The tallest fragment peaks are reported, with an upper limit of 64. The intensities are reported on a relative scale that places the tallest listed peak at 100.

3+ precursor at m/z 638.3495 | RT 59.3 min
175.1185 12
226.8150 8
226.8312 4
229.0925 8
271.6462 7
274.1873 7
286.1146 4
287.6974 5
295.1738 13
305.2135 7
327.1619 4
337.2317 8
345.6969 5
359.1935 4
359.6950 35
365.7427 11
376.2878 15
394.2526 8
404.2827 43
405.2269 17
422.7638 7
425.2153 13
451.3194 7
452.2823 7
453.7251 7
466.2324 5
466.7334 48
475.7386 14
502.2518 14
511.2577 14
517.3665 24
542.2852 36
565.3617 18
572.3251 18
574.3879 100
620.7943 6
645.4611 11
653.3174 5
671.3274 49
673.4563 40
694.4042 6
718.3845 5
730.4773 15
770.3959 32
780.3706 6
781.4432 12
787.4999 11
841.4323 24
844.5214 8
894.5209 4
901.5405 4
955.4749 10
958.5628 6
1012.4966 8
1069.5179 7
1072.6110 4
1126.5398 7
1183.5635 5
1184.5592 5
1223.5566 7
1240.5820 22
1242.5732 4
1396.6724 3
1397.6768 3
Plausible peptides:
* (tmtpro)-VIGVGGGGGNAVEHMVR	high
Modifications: a TMTpro tag on the N-terminus
Molecular formula: C75[13C]7H138N24[15N]2O24S
Theoretical neutral mass: 1912.0274 Da
Precursor error: -0.4 ppm
Backbone bonds with an ion: 16 of 16
Neutral mass: 1912.027 Da
Stretches of unproven order: none
Assigned peaks:
mz,ion
175.1185,y1
229.0925,int. GGN
271.6462,y4 2+
274.1873,y2
286.1146,int. GGGN
305.2135,intact tag
327.1619,y5-H2O 2+
376.2878,a1
404.2827,b1
405.2269,y3
466.2324,y15 3+
517.3665,b2
542.2852,y4
574.3879,b3
620.7943,y13 2+
645.4611,a4
653.3174,y5-H2O
671.3274,y5
673.4563,b4
730.4773,b5
770.3959,y6
787.4999,b6
841.4323,y7
844.5214,b7
901.5405,b8
955.4749,y8
958.5628,b9
1012.4966,y9
1069.5179,y10
1072.6110,b10
1126.5398,y11
1183.5635,y12
1184.5592,y12 isotope
1223.5566,y13-NH3
1240.5820,y13
1396.6724,y15
1397.6768,y15 isotope

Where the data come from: The peptides result from digestion with trypsin. The instrument was Orbitrap Fusion Lumos.